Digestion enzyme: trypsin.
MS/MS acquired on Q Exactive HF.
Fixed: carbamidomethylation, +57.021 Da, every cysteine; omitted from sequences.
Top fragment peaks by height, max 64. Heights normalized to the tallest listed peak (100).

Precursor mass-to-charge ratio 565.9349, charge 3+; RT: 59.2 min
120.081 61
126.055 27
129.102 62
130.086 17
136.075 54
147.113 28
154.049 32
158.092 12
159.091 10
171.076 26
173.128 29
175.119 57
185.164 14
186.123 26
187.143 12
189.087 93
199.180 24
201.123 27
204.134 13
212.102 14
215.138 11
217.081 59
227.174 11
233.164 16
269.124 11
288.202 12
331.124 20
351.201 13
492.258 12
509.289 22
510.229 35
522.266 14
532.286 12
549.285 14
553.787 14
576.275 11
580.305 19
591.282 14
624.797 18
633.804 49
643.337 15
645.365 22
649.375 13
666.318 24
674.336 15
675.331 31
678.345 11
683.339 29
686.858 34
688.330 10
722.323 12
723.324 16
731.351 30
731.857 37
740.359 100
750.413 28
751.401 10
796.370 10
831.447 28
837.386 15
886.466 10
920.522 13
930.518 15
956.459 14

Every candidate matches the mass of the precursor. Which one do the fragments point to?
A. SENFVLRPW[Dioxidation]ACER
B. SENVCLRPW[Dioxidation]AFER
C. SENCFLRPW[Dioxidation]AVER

B
b and y ions matched to peaks: 5 for A, 10 for B and 5 for C.

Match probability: 0.90
Matched peaks: 175.119 is y1 | 522.266 is y4 | 837.386 is y6 | 553.787 is y8 2+ | 633.804 is y9 2+ | 683.339 is y10 2+ | 740.359 is y11 2+ | 217.081 is b2 | 331.124 is b3 | 956.459 is b8 | 158.092 is y1-NH3 | 722.323 is y5-H2O | 624.797 is y9-H2O 2+ | 674.336 is y10-H2O 2+ | 731.351 is y11-H2O 2+ | 796.370 is y12-NH3 2+ | 189.087 is a2 | 120.081 is imm. F | 159.091 is imm. W | 731.857 is y11-H2O 2+ isotope